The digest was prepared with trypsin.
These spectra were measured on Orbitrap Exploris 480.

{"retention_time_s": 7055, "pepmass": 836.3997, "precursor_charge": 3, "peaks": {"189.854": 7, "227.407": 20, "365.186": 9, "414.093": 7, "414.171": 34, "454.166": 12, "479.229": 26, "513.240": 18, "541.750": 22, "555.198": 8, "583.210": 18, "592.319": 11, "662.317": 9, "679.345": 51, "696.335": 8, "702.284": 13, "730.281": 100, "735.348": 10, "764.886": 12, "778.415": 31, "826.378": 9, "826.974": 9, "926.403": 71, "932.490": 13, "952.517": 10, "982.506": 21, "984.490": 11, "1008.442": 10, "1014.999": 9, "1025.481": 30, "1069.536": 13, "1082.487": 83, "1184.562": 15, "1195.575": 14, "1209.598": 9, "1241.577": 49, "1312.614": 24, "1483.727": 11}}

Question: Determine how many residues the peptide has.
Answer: It contains 24 residues.

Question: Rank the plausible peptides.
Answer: HSNDEFPVVGIAGDSGFVSINMSK (confident)

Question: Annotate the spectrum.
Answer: 365.186 (y3) | 414.171 (b7++) | 454.166 (b4) | 479.229 (y4) | 513.240 (b9++) | 541.750 (b10++) | 583.210 (b5) | 592.319 (y5) | 662.317 (b13++) | 679.345 (y6) | 702.284 (a6) | 730.281 (b6) | 778.415 (y7) | 926.403 (b8) | 982.506 (y9) | 1008.442 (b9-NH3) | 1014.999 (b20++) | 1025.481 (b9) | 1069.536 (y10) | 1082.487 (b10) | 1184.562 (y11) | 1195.575 (b11) | 1241.577 (y12) | 1312.614 (y13)